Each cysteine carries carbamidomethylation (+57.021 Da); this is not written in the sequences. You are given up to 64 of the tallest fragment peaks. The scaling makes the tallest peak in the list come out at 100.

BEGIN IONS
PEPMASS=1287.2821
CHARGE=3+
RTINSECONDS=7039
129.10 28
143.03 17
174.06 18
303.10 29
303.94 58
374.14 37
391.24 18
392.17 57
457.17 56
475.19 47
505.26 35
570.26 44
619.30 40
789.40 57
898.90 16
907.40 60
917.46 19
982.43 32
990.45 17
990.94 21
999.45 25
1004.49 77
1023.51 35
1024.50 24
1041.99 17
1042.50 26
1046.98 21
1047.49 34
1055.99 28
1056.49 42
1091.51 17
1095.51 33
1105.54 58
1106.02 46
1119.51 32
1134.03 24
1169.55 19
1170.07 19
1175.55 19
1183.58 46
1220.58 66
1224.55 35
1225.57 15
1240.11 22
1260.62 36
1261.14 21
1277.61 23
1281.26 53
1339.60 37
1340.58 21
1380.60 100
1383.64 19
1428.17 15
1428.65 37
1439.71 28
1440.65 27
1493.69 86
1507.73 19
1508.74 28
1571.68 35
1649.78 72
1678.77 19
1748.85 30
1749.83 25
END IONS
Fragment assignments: none made
Putative IDs: no confident match

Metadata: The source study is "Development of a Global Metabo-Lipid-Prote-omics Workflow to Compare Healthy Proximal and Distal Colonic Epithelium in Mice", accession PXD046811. Organism of origin: Mus musculus. The sample: genotype: wild type; health: healthy. Proteolysis: trypsin. Setup: Q Exactive HF-X, HCD.